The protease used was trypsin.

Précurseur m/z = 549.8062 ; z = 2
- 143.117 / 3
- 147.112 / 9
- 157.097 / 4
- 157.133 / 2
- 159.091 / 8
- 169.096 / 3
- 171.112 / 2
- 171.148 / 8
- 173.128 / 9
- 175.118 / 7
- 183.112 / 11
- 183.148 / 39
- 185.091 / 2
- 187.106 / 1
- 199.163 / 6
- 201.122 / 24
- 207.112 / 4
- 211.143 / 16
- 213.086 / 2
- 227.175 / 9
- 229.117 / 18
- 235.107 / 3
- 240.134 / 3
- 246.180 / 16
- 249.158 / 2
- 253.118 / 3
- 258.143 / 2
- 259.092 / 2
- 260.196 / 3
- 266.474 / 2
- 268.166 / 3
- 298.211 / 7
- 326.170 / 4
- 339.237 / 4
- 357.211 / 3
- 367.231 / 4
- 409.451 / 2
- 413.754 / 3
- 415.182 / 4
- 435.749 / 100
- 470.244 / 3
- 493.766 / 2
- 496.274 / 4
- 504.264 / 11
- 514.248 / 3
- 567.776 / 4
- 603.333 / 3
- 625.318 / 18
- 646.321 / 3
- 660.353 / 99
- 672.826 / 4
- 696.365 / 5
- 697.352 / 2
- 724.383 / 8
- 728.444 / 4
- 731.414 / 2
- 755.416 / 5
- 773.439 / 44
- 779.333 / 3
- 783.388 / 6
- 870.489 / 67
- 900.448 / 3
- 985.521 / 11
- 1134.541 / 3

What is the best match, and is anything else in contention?
IDPLGVEEVK (confident, 99%)

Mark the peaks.
- 435.749: y8++
- 660.353: y6+
- 870.489: y8+
- 773.439: y7+
- 183.148: int. PL-CO
- 201.122: a2+
- 229.117: b2+
- 625.318: int. PLGVEE
- 246.180: y2+
- 211.143: int. PL
- 985.521: y9+
- 504.264: y4+
- 147.112: y1+
- 724.383: b7+
- 326.170: b3+
- 367.231: int. PLGV
- 415.182: int. GVEE
- 496.274: b5+
- 157.097: int. GV
- 357.211: y3-H2O+
- 603.333: y5+
- 268.166: int. PLG
- 143.117: int. LG-CO
- 185.091: int. DP-CO
- 213.086: int. DP
- 259.092: int. EE
- 171.112: int. LG

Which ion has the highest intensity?
At m/z 435.749 the ion is y8++, which denotes the last 8 residues (PLGVEEVK), charge 2+.

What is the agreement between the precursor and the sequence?
The theoretical m/z is 549.8057, which gives an error of +0.9 ppm.

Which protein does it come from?
Ribosomal protein L1p/L10e family (C24_LOCUS10609, A0A5S9X6F2), residues 249 to 258 (shared; other genes: 3).

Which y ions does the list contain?
y1, y2, y4, y5, y6, y7, y8 and y9.